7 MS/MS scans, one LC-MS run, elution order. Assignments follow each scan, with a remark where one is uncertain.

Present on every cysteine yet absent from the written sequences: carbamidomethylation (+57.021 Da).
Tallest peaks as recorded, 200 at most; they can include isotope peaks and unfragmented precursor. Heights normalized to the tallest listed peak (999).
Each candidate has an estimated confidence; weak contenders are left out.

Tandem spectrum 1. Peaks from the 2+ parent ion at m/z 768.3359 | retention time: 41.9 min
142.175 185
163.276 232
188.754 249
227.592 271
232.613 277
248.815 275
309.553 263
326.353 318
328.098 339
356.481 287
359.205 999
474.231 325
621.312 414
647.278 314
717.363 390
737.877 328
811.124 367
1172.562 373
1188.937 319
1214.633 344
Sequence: ESM[Oxidation]DGGNLEIDPSR
Assignment confidence: 60%
Measured neutral mass: 1534.657 Da
Fragment assignments: 359.205 is y3, 474.231 is y4, 1172.562 is y11

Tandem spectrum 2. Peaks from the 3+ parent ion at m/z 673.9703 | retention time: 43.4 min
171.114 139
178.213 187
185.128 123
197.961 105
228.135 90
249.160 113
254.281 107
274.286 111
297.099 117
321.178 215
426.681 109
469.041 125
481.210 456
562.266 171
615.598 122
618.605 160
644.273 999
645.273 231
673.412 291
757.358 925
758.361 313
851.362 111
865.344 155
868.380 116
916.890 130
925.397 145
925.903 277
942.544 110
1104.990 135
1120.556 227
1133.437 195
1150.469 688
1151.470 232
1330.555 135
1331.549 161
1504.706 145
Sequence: AVNNYKDDDDILYCSSK
Assignment confidence: 99%
Calculated mass: 2018.8891 Da
Explained intensity: 68%
Taxon: Plasmodium berghei
Measured neutral mass: 2018.889 Da
Fragment assignments: 321.178 is y3, 481.210 is y4, 644.273 is y5, 757.358 is y6, 1330.555 is y11, 868.380 is y14^2, 925.397 is y15^2, 171.114 is b2, 562.266 is b5, 1150.469 is b10, 916.890 is y15-17^2, 1133.437 is b10-17, 645.273 is y5 isotope, 758.361 is y6 isotope, 925.903 is y15^2 isotope, 1151.470 is b10 isotope, 1331.549 is y11 isotope

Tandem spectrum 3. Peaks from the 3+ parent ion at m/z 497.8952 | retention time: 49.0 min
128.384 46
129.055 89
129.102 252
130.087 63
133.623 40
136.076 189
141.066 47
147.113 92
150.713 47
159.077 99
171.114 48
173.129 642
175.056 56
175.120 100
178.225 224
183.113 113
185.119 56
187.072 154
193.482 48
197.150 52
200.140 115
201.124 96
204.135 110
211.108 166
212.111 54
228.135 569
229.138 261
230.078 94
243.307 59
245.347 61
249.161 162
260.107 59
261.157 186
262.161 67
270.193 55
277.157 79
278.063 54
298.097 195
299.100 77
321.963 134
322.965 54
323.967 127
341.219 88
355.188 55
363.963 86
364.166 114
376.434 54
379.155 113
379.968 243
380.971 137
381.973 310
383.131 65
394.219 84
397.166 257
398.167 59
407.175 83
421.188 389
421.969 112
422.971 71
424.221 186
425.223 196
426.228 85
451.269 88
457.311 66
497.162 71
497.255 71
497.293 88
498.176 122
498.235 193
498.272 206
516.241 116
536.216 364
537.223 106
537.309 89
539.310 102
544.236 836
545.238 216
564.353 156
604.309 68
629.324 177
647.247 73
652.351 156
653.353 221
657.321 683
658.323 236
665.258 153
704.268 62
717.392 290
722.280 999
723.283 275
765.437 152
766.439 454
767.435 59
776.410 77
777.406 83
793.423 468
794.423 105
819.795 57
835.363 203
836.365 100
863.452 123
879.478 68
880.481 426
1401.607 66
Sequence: HCVFILGEDGCGK
Assignment confidence: 99%
Calculated mass: 1490.6646 Da
Explained intensity: 38%
Taxon: Plasmodium berghei
Measured neutral mass: 1490.664 Da
Fragment assignments: 147.113 is y1, 204.135 is y2, 364.166 is y3, 421.188 is y4, 536.216 is y5, 665.258 is y6, 722.280 is y7, 835.363 is y8, 298.097 is b2, 397.166 is b3, 544.236 is b4, 657.321 is b5, 129.102 is y1-18, 130.087 is y1-17, 647.247 is y6-18, 704.268 is y7-18, 379.155 is b3-18, 516.241 is a4, 629.324 is a5, 407.175 is CVF internal, 299.100 is b2 isotope, 398.167 is b3 isotope, 537.223 is y5 isotope, 545.238 is b4 isotope, 658.323 is b5 isotope, 723.283 is y7 isotope, 836.365 is y8 isotope

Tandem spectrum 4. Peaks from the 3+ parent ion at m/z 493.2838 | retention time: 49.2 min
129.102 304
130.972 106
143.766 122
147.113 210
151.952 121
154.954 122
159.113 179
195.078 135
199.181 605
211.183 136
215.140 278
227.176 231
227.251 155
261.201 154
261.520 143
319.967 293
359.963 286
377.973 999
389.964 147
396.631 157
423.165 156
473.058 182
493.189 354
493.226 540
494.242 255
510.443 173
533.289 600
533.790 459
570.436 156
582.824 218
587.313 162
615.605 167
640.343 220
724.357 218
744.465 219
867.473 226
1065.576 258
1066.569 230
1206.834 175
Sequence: IISVPTNIHNEIK
Assignment confidence: 99%
Calculated mass: 1476.8300 Da
Explained intensity: 34%
Taxon: Plasmodium berghei
Measured neutral mass: 1476.830 Da
Fragment assignments: 147.113 is y1, 640.343 is y5, 867.473 is y7, 1065.576 is y9, 533.289 is y9^2, 582.824 is y10^2, 227.176 is b2, 129.102 is y1-18, 199.181 is a2, 533.790 is y9^2 isotope

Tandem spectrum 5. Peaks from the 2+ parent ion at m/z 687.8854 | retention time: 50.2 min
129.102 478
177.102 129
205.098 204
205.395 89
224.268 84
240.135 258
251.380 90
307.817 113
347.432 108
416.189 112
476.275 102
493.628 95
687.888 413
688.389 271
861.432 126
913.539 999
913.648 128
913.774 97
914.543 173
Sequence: GFEKPLLNISEK
Assignment confidence: 90%
Calculated mass: 1373.7555 Da
Explained intensity: 68%
Taxon: Plasmodium berghei
Measured neutral mass: 1373.756 Da
Fragment assignments: 476.275 is y4, 913.539 is y8, 205.098 is b2, 129.102 is y1-18, 177.102 is a2, 687.888 is p^2, 688.389 is p^2 isotope, 914.543 is y8 isotope

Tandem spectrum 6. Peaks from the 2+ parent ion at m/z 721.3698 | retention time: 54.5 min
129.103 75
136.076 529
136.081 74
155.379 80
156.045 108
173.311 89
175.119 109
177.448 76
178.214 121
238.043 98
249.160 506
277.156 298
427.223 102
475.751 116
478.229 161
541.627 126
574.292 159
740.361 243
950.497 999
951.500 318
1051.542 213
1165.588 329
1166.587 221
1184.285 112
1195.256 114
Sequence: YLNTPLYVTSDR
Assignment confidence: 99%
Calculated mass: 1440.7249 Da
Explained intensity: 80%
Taxon: Plasmodium berghei
Measured neutral mass: 1440.725 Da
Fragment assignments: 175.119 is y1, 478.229 is y4, 740.361 is y6, 427.223 is y7^2, 950.497 is y8, 475.751 is y8^2, 1051.542 is y9, 1165.588 is y10, 277.156 is b2, 574.292 is y10-18^2, 249.160 is a2, 136.076 is imm. Y, 951.500 is y8 isotope, 1166.587 is y10 isotope

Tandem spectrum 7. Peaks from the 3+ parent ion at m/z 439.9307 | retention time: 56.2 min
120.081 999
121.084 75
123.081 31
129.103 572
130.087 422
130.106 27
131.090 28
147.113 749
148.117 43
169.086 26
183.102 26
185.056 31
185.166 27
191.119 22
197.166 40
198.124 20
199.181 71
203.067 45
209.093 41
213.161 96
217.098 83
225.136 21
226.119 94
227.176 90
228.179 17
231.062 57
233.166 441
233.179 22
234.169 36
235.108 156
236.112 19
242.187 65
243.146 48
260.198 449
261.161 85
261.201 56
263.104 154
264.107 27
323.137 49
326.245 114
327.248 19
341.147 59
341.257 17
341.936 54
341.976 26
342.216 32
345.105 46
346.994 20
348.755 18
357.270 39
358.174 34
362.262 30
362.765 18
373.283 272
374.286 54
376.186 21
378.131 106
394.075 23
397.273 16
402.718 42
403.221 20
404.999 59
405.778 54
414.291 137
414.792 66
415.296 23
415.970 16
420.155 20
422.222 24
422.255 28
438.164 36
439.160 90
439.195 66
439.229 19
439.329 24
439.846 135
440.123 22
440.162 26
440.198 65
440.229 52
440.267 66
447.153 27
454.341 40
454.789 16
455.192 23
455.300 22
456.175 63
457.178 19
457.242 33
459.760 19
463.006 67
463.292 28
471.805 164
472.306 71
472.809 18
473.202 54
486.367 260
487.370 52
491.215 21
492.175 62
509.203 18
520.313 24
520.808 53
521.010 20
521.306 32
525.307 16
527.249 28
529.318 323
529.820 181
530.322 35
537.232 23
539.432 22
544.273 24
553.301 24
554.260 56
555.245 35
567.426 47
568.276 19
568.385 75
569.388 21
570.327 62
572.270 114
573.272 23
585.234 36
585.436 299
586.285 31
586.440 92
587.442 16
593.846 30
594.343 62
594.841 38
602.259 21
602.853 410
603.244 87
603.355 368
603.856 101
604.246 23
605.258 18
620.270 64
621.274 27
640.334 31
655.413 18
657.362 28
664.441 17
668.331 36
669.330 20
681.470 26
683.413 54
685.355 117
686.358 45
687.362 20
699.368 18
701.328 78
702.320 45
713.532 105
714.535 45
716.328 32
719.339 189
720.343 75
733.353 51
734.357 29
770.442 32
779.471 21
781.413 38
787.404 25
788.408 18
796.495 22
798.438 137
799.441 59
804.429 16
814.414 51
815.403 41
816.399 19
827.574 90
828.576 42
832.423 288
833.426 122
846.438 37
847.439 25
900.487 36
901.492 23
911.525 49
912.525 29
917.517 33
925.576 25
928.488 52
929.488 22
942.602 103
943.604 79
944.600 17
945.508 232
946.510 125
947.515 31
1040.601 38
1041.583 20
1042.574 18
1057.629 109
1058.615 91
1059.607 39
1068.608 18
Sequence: IFDDNKVILLK
Assignment confidence: 99%
Calculated mass: 1316.7704 Da
Explained intensity: 71%
Taxon: Plasmodium berghei
Measured neutral mass: 1316.770 Da
Fragment assignments: 147.113 is y1, 260.198 is y2, 373.283 is y3, 486.367 is y4, 585.436 is y5, 713.532 is y6, 357.270 is y6^2, 827.574 is y7, 414.291 is y7^2, 942.602 is y8, 471.805 is y8^2, 1057.629 is y9, 529.318 is y9^2, 602.853 is y10^2, 261.161 is b2, 376.186 is b3, 491.215 is b4, 605.258 is b5, 733.353 is b6, 832.423 is b7, 945.508 is b8, 129.103 is y1-18, 130.087 is y1-17, 242.187 is y2-18, 348.755 is y6-17^2, 405.778 is y7-17^2, 925.576 is y8-17, 463.292 is y8-17^2, 1040.601 is y9-17, 520.313 is y9-18^2, 520.808 is y9-17^2, 593.846 is y10-18^2, 594.343 is y10-17^2, 358.174 is b3-18, 473.202 is b4-18, 716.328 is b6-17, 814.414 is b7-18, 815.403 is b7-17, 928.488 is b8-17, 233.166 is a2, 804.429 is a7, 917.517 is a8, 185.166 is VI-28 internal, 199.181 is IL-28 internal, 203.067 is DD-28 internal, 213.161 is VI internal, 227.176 is IL internal, 231.062 is DD internal, 235.108 is FD-28 internal, 243.146 is NK internal, 263.104 is FD internal, 326.245 is VIL internal, 341.257 is KVI internal, 342.216 is NKV internal, 345.105 is DDN internal, 378.131 is FDD internal, 439.329 is VILL internal, 454.341 is KVIL internal, 455.300 is NKVI internal, 457.242 is DNKV internal, 492.175 is FDDN internal, 120.081 is imm. F, 121.084 is imm. F isotope, 130.106 is y1-18 isotope, 131.090 is y1-17 isotope, 148.117 is y1 isotope, 228.179 is IL internal isotope, 234.169 is a2 isotope, 236.112 is FD-28 internal isotope, 261.201 is y2 isotope, 264.107 is FD internal isotope, 327.248 is VIL internal isotope, 374.286 is y3 isotope, 414.792 is y7^2 isotope, 415.296 is y7^2 2nd isotope, 472.306 is y8^2 isotope, 472.809 is y8^2 2nd isotope, 487.370 is y4 isotope, 521.306 is y9-17^2 isotope, 529.820 is y9^2 isotope, 530.322 is y9^2 2nd isotope, 586.440 is y5 isotope, 587.442 is y5 2nd isotope, 594.841 is y10-17^2 isotope, 603.355 is y10^2 isotope, 603.856 is y10^2 2nd isotope, 714.535 is y6 isotope, 734.357 is b6 isotope, 828.576 is y7 isotope, 833.426 is b7 isotope, 929.488 is b8-17 isotope, 943.604 is y8 isotope, 944.600 is y8 2nd isotope, 946.510 is b8 isotope, 947.515 is b8 2nd isotope

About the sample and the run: In terms of species, the sample is from Plasmodium berghei ANKA. The study examines how the cGMP-dependent protein kinase PKG controls calcium signals in malaria parasites through its partner protein ICM1. Phosphoproteomic analysis in Plasmodium berghei gametocytes maps a densely phosphorylated ICM1 region whose phosphorylation depends on PKG activity. Recorded for this sample: strain: ANKA. Proteolysis was carried out with trypsin. Measured on Orbitrap Fusion Lumos.